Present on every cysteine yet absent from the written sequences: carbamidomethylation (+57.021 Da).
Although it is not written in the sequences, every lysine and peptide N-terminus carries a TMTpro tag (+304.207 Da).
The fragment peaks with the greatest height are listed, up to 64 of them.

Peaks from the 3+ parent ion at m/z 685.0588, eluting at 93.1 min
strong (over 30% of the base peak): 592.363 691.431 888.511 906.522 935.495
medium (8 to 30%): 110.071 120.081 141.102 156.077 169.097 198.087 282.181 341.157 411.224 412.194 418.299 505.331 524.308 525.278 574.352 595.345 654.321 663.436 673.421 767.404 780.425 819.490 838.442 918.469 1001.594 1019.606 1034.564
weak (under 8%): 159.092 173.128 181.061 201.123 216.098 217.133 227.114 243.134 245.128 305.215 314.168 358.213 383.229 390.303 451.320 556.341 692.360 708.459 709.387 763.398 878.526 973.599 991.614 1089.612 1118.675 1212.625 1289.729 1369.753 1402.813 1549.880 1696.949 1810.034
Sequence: ISSVQSIVPALEIANAH (prob. 99%)
Modified residues: only the fixed ones; Measured neutral mass: 2052.155 Da; Order not shown by the fragments: none
Explained peaks:
156.077  y1
227.114  y2
341.157  y3
412.194  y4
525.278  y5
654.321  y6
767.404  y7
838.442  y8
935.495  y9
1034.564  y10
418.299  b1
505.331  b2
592.363  b3
691.431  b4
819.490  b5
906.522  b6
1019.606  b7
1118.675  b8
198.087  y4-NH3++
918.469  y9-NH3
574.352  b3-H2O
673.421  b4-H2O
888.511  b6-H2O
1001.594  b7-H2O
1810.034  b15-NH3
390.303  a1
663.436  a4
878.526  a6
991.614  a7
141.102  int PA-CO
169.097  int PA
173.128  int SI-CO
201.123  int SI
216.098  int QS
243.134  int LE
282.181  int PAL
411.224  int PALE
524.308  int PALEI
595.345  int PALEIA
110.071  H immonium
305.215  cleaved tag

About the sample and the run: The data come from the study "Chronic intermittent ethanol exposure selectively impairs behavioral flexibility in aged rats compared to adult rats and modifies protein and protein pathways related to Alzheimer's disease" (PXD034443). Sample source (organism): Rattus norvegicus. The sample: material: hippocampus; time: aged (70 weeks old at start); tmt mix: ethanol gavage and water gavage rats; fraction: 10. Enzyme used for proteolysis: trypsin. Source instrument: Q Exactive HF.